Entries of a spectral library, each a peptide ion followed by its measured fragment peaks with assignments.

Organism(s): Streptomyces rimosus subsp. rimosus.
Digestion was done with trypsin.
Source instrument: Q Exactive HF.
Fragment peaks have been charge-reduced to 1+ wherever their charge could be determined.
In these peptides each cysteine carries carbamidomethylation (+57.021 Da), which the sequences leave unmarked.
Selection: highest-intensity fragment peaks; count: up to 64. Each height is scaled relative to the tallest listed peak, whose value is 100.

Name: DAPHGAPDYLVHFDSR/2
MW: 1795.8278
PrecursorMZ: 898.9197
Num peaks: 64
171.113 7
175.119 19 y1
183.150 7
186.088 7
207.125 11
228.135 9
235.120 22
243.134 8
262.151 39 y2
270.108 8
273.123 9
288.118 10
292.141 8 PHG internal
317.219 7
320.092 8
329.194 17
345.226 8
363.179 14 APHG internal
393.188 10 a4
421.184 11 b4
430.303 7
453.234 10
470.263 19
478.205 17 b5
521.247 12 a6
524.250 7 y4
545.271 19
549.242 27 b6
583.346 17
658.354 26
661.306 16 y5
745.387 13
846.453 12
868.429 8
881.556 11
882.534 26
955.474 10
955.525 30
961.463 10
981.575 96
1036.524 28 y8
1065.444 13
1082.622 37
1127.552 10
1153.665 16
1164.513 12
1175.609 13
1176.585 20
1210.683 49
1248.605 100 y10
1288.609 21
1291.596 24
1295.643 11
1297.715 58
1319.645 22 y11
1364.640 14
1376.661 68 y12
1482.793 9
1513.722 32 y13
1520.737 39
1522.733 9
1523.706 27
1592.764 9 y14-H2O
1610.775 34 y14
ID confidence: 0.99